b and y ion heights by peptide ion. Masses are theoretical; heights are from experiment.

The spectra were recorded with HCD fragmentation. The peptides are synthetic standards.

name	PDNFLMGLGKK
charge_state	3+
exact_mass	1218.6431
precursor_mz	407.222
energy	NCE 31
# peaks
147.113  10 <y1>
213.087  12 <b2>
223.160  4 <y4(2+)>
251.671  7 <y5(2+)>
275.208  9 <y2>
317.191  7 <y6(2+)>
327.130  58 <b3>
332.229  32 <y3>
445.313  14 <y4>
474.198  77 <b4>
502.335  100 <y5>
561.802  2 <y10(2+)>
587.282  24 <b5>
633.375  60 <y6>
746.459  6 <y7>
893.528  2 <y8>

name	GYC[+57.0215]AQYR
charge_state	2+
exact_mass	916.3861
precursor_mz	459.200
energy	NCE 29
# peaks
175.119  9 <y1>
221.092  10 <b2>
338.182  11 <y2>
349.158  14 <y5(2+)>
381.123  5 <b3>
430.690  1 <y6(2+)>
466.241  22 <y3>
537.278  59 <y4>
697.309  100 <y5>

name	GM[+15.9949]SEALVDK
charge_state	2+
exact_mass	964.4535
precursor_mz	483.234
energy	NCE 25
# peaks
147.113  5 <y1>
205.064  33 <b2>
262.140  17 <y2>
292.096  6 <b3>
361.208  12 <y3>
421.139  2 <b4>
454.723  9 <y8(2+)>
474.292  7 <y4>
492.176  2 <b5>
545.329  17 <y5>
605.260  2 <b6>
674.372  13 <y6>
704.328  3 <b7>
761.404  100 <y7>

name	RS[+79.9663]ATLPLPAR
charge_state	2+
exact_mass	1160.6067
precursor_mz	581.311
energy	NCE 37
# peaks
175.119  100 <y1>
246.156  4 <y2>
324.107  17 <b2>
343.209  35 <y3>
456.293  3 <y4>
496.192  3 <b4>
553.346  76 <y5>
609.276  12 <b5>
666.430  21 <y6>
767.477  23 <y7>
819.412  11 <b7>
838.515  51 <y8>
987.502  4 <b9>

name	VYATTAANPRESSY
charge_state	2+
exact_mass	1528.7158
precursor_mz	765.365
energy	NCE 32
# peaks
182.081  8 <y1>
263.139  100 <b2>
269.113  5 <y2>
334.176  35 <b3>
435.224  7 <b4>
536.271  1 <b5>
548.257  1 <y10(2+)>
607.309  2 <b6>
641.289  5 <y5>
678.346  1 <b7>
738.342  71 <y6>
852.385  45 <y7>
923.422  72 <y8>
994.459  65 <y9>
1095.506  56 <y10>
1196.554  52 <y11>
1261.617  1 <b12>
1267.591  63 <y12>
1430.655  6 <y13>

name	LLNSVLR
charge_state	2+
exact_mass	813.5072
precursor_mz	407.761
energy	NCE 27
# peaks
175.119  4 <y1>
227.175  14 <b2>
288.203  3 <y2>
341.218  1 <b3>
387.271  3 <y3>
474.303  14 <y4>
588.346  100 <y5>
701.430  19 <y6>

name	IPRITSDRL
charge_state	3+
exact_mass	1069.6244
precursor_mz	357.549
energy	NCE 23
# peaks
288.203  1 <y2>
430.751  2 <y7(2+)>
479.277  100 <y8(2+)>
490.262  1 <y4>

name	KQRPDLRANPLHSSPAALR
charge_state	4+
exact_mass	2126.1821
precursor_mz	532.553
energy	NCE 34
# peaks
175.119  29 <y1>
264.169  28 <y5(2+)>
288.203  4 <y2>
307.685  3 <y6(2+)>
359.240  9 <y3>
360.540  6 <b9(3+)>
392.891  12 <b10(3+)>
413.262  5 <b3>
419.730  13 <y8(2+)>
430.277  14 <y4>
430.586  4 <b11(3+)>
476.272  17 <y9(2+)>
501.623  41 <y14(3+)>
505.283  15 <b13(3+)>
524.799  4 <y10(2+)>
527.330  83 <y5>
534.294  7 <b14(3+)>
540.307  47 <b9(2+)>
588.833  12 <b10(2+)>
614.362  32 <y6>
624.350  3 <y17(3+)>
625.342  97 <b5>
645.375  100 <b11(2+)>
701.394  60 <y7>
713.905  14 <b12(2+)>
800.937  5 <b14(2+)>
838.453  16 <y8>

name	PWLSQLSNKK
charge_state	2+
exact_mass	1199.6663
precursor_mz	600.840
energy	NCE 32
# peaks
147.113  11 <y1>
275.208  5 <y2>
284.139  100 <b2>
389.251  6 <y3>
397.223  18 <b3>
402.732  1 <y7(2+)>
459.274  3 <y8(2+)>
476.283  15 <y4>
484.255  4 <b4>
552.314  23 <y9(2+)>
589.367  11 <y5>
612.314  5 <b5>
717.425  7 <y6>
725.398  4 <b6>
804.457  64 <y7>
812.430  2 <b7>
917.541  89 <y8>
926.473  2 <b8>
1054.568  4 <b9>
1103.621  26 <y9>

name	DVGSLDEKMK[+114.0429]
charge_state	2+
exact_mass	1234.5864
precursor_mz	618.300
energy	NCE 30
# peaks
215.103  61 <b2>
261.156  22 <y1>
272.124  26 <b3>
359.156  17 <b4>
392.196  24 <y2>
439.226  9 <y6(2+)>
472.240  3 <b5>
482.742  7 <y7(2+)>
511.253  10 <y8(2+)>
520.291  28 <y3>
560.787  2 <y9(2+)>
587.267  2 <b6>
649.334  38 <y4>
716.310  1 <b7>
764.361  84 <y5>
844.405  1 <b8>
877.445  41 <y6>
964.477  28 <y7>
975.445  6 <b9>
1021.498  100 <y8>

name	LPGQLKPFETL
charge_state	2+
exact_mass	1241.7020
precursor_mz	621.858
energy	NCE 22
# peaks
132.102  4 <y1>
211.144  7 <b2>
233.150  24 <y2>
268.166  2 <b3>
362.192  2 <y3>
396.224  11 <b4>
505.787  13 <b9(2+)>
509.308  11 <b5>
516.790  3 <y9(2+)>
556.311  64 <b10(2+)>
565.316  100 <y10(2+)>
606.313  17 <y5>
637.403  11 <b6>
734.408  10 <y6>
847.492  10 <y7>
881.524  6 <b8>
975.551  3 <y8>
1010.567  29 <b9>
1032.572  21 <y9>
1111.615  5 <b10>
1129.625  6 <y10>